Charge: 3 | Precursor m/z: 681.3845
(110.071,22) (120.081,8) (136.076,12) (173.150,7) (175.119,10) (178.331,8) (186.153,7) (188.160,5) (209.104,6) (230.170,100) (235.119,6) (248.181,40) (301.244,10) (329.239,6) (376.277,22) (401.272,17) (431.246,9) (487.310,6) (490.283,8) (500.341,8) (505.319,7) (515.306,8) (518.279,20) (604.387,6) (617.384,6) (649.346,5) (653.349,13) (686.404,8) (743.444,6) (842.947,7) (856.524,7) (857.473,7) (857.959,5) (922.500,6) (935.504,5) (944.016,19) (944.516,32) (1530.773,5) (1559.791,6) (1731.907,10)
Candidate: [+229.1629]-VGEATETALTTLVEK[+229.1629] plus a sodium ion in place of a proton (+21.982 Da), site not determined [tentative, 40%]
Measured neutral mass: 2041.132 Da
Fragment assignments:
tag ion 230.170
y1 376.277
a1 301.244
b3 515.306
y2 505.319
a3 487.310
b1 329.239
y3 604.387

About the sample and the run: Organism of origin: Homo sapiens. Recorded for this sample: material: lower extremity artery. Enzyme used for proteolysis: trypsin. Acquisition details: instrument TripleTOF 5600, fragmentation HCD.